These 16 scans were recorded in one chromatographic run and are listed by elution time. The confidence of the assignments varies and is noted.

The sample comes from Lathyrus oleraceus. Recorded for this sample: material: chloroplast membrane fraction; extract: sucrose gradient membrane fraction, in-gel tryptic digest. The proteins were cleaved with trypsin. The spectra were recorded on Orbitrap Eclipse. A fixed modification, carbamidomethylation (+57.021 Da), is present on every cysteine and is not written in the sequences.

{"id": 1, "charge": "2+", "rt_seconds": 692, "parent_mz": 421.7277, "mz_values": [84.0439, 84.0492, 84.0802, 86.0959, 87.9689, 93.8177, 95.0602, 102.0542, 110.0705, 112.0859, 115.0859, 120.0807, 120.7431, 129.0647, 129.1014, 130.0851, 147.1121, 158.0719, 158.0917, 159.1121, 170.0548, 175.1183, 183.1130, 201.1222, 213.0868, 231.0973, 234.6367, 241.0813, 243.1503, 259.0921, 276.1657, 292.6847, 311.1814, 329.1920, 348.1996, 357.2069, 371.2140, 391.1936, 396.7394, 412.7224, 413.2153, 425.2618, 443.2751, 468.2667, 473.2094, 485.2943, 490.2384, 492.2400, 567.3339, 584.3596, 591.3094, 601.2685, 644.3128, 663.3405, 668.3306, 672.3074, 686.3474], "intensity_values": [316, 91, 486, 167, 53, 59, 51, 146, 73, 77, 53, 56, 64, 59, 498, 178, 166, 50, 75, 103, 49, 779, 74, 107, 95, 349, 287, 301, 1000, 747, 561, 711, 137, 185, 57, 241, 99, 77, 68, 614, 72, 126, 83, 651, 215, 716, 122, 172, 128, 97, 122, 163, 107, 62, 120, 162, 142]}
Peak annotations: 175.1183 = y1, 485.2943 = y4, 243.1503 = y4++, 584.3596 = y5, 292.6847 = y5++, 357.2069 = y6++, 259.0921 = b2, 668.3306 = b6, 158.0917 = y1-NH3, 371.2140 = y3-NH3, 468.2667 = y4-NH3, 234.6367 = y4-NH3++, 567.3339 = y5-NH3, 348.1996 = y6-H2O++, 241.0813 = b2-H2O, 102.0542 = a1, 231.0973 = a2, 412.7224 = parent-H2O++, 413.2153 = parent-NH3++, 311.1814 = int(PGR), 84.0439 = Imm-E-H2O, 112.0859 = Imm-R-NH3
Ranked matches:
1) EEVPGRR (0.50)

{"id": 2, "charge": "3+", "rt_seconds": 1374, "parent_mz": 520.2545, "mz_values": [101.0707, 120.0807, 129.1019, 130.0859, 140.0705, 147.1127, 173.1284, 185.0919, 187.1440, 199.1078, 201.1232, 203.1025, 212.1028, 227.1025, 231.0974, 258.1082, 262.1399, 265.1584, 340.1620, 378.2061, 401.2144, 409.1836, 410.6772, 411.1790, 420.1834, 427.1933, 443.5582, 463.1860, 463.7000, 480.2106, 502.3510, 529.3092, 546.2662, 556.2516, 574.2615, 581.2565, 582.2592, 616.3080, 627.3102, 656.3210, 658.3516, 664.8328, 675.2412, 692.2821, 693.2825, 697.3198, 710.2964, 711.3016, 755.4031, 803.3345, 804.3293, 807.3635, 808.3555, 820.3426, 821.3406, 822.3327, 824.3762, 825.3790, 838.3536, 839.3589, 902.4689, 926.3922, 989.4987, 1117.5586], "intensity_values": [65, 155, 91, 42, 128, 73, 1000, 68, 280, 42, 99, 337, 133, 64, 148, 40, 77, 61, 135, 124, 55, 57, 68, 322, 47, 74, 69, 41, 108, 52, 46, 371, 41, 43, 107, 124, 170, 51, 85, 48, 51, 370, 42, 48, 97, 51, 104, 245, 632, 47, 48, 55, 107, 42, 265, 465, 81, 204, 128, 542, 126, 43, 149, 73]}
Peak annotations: -
Ranked matches: no confident match

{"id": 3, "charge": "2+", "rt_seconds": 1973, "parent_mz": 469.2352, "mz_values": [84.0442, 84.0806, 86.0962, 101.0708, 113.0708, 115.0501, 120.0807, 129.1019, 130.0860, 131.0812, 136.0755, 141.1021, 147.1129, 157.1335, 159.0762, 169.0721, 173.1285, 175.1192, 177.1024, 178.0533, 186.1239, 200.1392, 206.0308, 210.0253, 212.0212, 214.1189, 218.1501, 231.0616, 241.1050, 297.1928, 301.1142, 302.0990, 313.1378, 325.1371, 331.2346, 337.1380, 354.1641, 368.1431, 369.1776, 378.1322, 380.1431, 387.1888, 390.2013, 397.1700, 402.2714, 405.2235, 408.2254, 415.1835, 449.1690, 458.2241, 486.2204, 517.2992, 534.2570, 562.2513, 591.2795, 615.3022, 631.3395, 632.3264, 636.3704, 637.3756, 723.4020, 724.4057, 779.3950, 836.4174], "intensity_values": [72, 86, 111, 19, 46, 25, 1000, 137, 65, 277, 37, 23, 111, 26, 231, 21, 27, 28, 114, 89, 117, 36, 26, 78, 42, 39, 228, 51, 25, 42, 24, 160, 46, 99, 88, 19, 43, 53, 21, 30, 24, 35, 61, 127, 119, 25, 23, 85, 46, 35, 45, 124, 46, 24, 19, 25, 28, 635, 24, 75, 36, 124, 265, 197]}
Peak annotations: -
Ranked matches: unknown

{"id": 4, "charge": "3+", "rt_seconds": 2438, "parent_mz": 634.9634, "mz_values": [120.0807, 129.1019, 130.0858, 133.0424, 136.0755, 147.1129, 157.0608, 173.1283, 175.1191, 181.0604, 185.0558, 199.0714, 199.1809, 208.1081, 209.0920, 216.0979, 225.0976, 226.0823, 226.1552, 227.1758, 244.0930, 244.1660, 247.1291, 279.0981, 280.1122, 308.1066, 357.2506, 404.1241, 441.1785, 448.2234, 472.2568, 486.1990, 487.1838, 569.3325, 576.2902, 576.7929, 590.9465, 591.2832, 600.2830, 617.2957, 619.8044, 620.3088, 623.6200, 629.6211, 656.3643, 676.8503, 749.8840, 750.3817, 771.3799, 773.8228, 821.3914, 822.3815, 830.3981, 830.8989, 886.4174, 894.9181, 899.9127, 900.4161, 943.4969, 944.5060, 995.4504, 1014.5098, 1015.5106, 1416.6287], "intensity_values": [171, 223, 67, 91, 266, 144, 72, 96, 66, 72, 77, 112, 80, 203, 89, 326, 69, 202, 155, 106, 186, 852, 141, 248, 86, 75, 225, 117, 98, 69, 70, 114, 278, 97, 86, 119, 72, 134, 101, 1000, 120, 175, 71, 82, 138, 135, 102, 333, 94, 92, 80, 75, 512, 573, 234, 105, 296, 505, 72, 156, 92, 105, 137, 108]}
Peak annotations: -
Ranked matches: no reliable match
Part of the spectrum fits: NECFLSHKDDSPDLPK (3+, m/z 634.63): 147.1129 = y1, 244.0930 = b2, 244.1660 = y2, 357.2506 = y3, 404.1241 = b3, 569.3325 = y5, 656.3643 = y6, 886.4174 = y8, 1014.5098 = y9

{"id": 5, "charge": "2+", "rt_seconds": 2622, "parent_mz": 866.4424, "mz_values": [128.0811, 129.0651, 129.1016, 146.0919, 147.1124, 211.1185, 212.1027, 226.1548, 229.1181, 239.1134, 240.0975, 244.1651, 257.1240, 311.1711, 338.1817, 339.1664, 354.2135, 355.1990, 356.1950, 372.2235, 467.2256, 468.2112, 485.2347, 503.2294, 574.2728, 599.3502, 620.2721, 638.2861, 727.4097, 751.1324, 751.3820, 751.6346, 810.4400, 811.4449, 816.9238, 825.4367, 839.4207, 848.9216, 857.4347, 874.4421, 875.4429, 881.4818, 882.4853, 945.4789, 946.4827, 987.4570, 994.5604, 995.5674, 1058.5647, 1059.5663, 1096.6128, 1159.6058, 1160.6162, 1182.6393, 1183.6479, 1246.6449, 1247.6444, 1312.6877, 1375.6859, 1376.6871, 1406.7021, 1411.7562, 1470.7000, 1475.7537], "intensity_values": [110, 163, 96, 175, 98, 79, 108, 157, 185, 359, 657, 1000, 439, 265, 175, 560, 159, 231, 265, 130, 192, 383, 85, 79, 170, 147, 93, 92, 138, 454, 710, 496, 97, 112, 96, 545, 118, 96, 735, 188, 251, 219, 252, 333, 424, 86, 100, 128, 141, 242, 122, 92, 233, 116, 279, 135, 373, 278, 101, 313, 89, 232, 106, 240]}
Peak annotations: -
Ranked matches: unidentified
Part of the spectrum fits: QQVESTLAM(ox)QNLQPK (2+, m/z 865.94): 147.1124 = y1, 244.1651 = y2, 257.1240 = b2, 356.1950 = b3, 372.2235 = y3, 485.2347 = b4, 599.3502 = y5, 727.4097 = y6, 857.4347 = b8, 874.4421 = y7, 945.4789 = y8, 1058.5647 = y9, 1246.6449 = y11, 1375.6859 = y12

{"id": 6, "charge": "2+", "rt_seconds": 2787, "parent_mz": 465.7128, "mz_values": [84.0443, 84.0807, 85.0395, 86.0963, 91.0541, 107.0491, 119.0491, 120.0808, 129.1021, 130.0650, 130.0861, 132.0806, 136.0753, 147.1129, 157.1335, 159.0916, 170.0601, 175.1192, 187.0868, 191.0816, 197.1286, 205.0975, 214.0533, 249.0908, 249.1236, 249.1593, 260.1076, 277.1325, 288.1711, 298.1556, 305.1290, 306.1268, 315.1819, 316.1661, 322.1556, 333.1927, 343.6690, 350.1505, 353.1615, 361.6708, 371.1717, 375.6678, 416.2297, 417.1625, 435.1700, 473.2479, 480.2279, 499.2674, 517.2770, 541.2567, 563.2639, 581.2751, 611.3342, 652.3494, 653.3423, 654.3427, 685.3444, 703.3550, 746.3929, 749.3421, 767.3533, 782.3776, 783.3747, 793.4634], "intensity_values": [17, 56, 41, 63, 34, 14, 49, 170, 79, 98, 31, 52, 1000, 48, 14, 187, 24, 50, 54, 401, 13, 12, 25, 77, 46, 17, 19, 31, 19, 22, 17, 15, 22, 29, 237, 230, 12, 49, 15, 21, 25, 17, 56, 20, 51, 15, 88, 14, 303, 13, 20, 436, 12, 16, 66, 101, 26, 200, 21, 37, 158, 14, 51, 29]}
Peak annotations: -
Ranked matches: unidentified

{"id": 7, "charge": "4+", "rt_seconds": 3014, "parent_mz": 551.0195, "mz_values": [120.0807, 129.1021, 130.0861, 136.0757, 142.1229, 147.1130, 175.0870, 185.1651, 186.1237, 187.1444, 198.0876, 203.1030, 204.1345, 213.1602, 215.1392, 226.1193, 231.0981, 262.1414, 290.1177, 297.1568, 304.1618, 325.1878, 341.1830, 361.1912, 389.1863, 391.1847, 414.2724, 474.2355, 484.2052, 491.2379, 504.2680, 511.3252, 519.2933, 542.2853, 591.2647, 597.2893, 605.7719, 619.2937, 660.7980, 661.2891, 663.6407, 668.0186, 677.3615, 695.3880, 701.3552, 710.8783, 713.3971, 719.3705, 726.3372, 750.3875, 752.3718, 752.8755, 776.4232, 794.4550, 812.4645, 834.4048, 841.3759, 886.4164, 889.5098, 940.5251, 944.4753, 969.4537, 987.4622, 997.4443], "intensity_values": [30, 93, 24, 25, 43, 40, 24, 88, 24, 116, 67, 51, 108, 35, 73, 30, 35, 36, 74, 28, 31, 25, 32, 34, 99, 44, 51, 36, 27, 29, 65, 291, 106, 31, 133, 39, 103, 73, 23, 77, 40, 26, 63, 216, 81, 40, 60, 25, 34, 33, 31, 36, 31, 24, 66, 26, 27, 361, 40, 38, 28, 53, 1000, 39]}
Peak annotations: -
Ranked matches: not identified

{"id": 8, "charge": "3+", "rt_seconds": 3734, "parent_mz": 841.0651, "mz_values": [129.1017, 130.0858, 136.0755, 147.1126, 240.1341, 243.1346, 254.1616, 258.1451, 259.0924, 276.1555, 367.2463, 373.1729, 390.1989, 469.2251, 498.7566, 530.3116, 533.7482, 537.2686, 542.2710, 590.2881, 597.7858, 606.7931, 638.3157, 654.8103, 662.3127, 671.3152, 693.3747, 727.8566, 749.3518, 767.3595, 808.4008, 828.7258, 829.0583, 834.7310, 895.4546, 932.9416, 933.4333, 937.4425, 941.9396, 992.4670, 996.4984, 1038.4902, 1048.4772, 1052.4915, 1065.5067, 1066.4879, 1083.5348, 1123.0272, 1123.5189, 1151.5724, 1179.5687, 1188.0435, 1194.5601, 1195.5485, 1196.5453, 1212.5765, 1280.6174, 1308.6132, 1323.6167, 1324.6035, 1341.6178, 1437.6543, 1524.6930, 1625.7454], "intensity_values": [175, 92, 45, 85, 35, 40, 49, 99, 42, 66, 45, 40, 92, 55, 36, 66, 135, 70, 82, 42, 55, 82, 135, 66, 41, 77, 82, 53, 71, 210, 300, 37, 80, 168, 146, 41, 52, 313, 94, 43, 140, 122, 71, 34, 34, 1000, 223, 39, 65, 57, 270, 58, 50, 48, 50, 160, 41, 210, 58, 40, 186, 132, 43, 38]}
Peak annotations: -
Ranked matches: no reliable match
Part of the spectrum fits: RPIYYDEEIEESTKETFNEK (3+, m/z 840.73): 147.1126 = y1, 254.1616 = b2, 276.1555 = y2, 367.2463 = b3, 390.1989 = y3, 530.3116 = b4, 537.2686 = y4, 638.3157 = y5, 693.3747 = b5, 767.3595 = y6, 808.4008 = b6, 895.4546 = y7, 937.4425 = b7, 996.4984 = y8, 1066.4879 = b8, 1083.5348 = y9, 1179.5687 = b9, 1212.5765 = y10, 1308.6132 = b10, 1341.6178 = y11, 1437.6543 = b11, 1524.6930 = b12

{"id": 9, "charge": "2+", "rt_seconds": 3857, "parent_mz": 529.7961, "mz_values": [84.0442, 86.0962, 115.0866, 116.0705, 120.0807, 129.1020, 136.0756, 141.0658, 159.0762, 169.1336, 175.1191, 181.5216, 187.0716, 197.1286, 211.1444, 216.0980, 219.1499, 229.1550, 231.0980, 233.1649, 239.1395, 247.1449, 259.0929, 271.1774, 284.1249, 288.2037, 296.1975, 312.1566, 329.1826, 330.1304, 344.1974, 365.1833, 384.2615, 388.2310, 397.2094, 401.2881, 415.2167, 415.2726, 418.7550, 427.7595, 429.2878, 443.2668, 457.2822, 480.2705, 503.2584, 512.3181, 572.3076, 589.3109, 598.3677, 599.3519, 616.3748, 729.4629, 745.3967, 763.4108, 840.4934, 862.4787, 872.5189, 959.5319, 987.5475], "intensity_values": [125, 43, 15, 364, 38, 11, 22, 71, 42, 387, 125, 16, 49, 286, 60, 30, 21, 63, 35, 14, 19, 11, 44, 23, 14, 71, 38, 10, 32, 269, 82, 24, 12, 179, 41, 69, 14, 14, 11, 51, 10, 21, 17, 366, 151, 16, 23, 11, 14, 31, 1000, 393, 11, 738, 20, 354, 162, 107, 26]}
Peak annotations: -
Ranked matches: no reliable match

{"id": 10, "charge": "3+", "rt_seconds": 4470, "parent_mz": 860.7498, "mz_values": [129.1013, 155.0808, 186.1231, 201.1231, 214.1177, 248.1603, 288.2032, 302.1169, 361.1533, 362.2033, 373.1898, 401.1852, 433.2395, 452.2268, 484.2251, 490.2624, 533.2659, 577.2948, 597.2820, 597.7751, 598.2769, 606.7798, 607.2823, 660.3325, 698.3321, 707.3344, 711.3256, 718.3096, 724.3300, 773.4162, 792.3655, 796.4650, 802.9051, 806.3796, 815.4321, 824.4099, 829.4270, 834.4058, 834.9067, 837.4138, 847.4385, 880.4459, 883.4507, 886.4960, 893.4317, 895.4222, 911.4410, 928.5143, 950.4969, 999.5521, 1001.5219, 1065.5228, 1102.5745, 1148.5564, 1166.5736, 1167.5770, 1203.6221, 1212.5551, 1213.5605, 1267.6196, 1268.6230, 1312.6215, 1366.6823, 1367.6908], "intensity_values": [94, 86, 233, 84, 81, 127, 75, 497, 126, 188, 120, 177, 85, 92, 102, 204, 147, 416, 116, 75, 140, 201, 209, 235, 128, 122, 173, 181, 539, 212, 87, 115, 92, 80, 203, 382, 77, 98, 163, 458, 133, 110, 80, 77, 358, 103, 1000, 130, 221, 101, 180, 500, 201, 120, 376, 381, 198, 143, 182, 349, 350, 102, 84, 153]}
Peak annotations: -
Ranked matches: none found

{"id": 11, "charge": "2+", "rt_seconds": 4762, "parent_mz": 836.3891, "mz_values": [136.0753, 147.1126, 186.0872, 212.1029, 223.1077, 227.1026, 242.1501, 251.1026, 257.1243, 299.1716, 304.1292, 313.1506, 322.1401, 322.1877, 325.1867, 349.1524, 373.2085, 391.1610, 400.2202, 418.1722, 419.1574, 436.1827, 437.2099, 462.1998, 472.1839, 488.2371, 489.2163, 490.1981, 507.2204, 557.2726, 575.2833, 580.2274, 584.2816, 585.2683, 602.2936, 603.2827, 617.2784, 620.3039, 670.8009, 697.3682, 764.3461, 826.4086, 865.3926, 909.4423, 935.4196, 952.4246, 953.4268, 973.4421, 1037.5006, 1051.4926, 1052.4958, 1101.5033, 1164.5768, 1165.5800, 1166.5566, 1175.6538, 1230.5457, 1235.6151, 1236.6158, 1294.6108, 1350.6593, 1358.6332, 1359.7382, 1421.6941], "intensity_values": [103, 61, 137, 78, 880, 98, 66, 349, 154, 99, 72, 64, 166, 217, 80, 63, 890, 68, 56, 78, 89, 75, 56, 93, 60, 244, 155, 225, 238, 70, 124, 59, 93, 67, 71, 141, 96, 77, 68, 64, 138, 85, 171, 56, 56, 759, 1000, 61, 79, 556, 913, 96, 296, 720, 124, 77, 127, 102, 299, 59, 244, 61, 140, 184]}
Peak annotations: -
Ranked matches: none found
Part of the spectrum fits: SYANALVSTFEDPEK (2+, m/z 835.90): 147.1126 = y1, 251.1026 = b2, 322.1401 = b3, 373.2085 = y3, 436.1827 = b4, 488.2371 = y4, 507.2204 = b5, 617.2784 = y5, 620.3039 = b6, 764.3461 = y6, 865.3926 = y7, 952.4246 = y8, 1051.4926 = y9, 1164.5768 = y10, 1235.6151 = y11

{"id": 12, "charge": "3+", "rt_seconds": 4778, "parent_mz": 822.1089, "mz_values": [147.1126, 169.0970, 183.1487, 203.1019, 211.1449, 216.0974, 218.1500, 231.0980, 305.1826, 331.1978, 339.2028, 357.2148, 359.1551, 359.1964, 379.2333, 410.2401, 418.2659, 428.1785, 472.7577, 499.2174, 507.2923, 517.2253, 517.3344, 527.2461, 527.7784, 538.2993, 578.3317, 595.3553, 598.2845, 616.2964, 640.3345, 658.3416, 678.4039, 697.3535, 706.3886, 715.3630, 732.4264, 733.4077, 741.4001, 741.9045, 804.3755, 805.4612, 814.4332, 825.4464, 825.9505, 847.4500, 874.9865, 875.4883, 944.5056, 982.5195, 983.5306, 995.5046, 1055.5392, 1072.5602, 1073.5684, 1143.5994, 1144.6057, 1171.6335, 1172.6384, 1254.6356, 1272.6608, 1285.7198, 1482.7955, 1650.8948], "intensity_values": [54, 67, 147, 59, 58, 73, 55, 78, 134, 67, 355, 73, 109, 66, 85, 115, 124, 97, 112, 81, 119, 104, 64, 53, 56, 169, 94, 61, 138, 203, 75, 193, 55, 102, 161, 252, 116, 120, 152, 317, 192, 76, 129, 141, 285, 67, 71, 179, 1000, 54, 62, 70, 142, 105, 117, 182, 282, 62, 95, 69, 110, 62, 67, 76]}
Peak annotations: -
Ranked matches: not identified
Part of the spectrum fits: TEQSAVVVPAPLQAQPDSQVLSAK (3+, m/z 821.77): 147.1126 = y1, 218.1500 = y2, 231.0980 = b2, 305.1826 = y3, 359.1551 = b3, 418.2659 = y4, 517.2253 = b5, 517.3344 = y5, 616.2964 = b6, 715.3630 = b7, 732.4264 = y7, 814.4332 = b8, 847.4500 = y8, 944.5056 = y9, 982.5195 = b10, 1072.5602 = y10, 1143.5994 = y11

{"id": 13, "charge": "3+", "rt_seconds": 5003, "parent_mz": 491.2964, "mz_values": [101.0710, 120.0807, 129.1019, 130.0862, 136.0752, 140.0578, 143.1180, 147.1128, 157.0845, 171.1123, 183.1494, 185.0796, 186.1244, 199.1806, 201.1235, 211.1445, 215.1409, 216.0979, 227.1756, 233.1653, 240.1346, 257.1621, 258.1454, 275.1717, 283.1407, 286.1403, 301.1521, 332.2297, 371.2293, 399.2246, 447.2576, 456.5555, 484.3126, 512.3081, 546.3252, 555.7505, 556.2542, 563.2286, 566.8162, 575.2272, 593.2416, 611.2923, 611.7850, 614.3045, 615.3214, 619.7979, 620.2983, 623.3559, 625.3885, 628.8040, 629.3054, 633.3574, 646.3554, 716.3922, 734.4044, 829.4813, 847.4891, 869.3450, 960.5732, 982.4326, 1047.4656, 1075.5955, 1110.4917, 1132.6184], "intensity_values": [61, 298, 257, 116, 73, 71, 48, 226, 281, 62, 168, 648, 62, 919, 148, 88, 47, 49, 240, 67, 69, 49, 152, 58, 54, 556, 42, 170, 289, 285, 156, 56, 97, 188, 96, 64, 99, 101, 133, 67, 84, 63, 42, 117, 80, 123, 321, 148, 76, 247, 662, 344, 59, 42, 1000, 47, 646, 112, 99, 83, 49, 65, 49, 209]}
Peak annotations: -
Ranked matches: unassigned

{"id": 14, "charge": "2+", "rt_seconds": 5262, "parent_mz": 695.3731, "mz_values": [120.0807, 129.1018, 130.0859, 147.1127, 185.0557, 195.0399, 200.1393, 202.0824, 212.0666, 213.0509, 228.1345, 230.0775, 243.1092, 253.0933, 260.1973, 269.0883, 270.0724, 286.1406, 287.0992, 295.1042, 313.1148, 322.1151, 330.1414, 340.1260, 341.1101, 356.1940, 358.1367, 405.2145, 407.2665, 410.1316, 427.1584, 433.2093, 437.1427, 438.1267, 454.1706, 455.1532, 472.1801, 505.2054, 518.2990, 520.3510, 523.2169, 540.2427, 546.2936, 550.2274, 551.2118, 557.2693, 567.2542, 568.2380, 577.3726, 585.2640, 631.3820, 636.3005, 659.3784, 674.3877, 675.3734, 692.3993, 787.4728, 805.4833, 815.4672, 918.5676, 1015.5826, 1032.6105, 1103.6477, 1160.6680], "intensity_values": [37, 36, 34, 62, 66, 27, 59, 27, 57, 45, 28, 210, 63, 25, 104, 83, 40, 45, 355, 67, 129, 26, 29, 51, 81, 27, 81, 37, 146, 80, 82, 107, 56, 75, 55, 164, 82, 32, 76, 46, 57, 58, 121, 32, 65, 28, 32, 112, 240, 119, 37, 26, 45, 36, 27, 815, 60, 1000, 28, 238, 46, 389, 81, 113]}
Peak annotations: -
Ranked matches: not identified

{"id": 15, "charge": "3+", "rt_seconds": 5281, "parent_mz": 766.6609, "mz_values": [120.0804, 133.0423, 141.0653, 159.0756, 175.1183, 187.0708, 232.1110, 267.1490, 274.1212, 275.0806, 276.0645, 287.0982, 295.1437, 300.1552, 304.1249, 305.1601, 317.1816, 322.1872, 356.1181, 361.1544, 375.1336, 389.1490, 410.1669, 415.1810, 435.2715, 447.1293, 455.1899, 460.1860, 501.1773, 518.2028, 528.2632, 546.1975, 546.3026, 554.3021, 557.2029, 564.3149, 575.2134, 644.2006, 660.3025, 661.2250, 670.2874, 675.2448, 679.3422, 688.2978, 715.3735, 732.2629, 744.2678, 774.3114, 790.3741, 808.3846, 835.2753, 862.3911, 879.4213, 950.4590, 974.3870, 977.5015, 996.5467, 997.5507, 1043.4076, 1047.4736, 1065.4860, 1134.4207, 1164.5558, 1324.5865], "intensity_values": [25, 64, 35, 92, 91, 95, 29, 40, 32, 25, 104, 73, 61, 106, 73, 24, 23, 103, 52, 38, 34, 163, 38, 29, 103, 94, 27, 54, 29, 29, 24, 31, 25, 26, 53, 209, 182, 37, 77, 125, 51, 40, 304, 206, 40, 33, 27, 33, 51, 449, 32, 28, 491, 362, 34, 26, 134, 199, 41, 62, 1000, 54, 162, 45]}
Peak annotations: -
Ranked matches: not identified

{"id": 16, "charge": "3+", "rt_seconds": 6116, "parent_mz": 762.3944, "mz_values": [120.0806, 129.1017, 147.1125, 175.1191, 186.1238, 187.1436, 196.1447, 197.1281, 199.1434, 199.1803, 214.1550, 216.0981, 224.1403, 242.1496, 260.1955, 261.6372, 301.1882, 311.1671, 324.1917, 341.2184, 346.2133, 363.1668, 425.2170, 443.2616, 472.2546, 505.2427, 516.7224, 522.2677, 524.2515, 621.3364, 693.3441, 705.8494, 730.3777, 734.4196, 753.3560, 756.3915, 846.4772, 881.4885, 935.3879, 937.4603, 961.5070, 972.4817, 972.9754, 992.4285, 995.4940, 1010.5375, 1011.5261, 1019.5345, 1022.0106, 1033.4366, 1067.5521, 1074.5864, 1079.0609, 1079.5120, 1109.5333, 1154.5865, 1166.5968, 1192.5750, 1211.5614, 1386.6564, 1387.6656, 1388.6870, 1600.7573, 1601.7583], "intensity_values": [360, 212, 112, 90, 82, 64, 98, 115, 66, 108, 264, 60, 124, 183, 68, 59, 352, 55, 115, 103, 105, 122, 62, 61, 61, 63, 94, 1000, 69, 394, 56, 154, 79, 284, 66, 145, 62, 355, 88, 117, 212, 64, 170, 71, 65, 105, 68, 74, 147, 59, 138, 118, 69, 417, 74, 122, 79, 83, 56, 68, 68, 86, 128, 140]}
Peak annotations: -
Ranked matches: no peptide assigned
Part of the spectrum fits: QLVASGKPDSFSGEFLVPSYR (3+, m/z 762.06): 175.1191 = y1, 242.1496 = b2, 341.2184 = b3, 425.2170 = y3, 522.2677 = y4, 621.3364 = y5, 734.4196 = y6, 881.4885 = y7, 1010.5375 = y8, 1067.5521 = y9, 1154.5865 = y10, 1388.6870 = y12, 1600.7573 = y14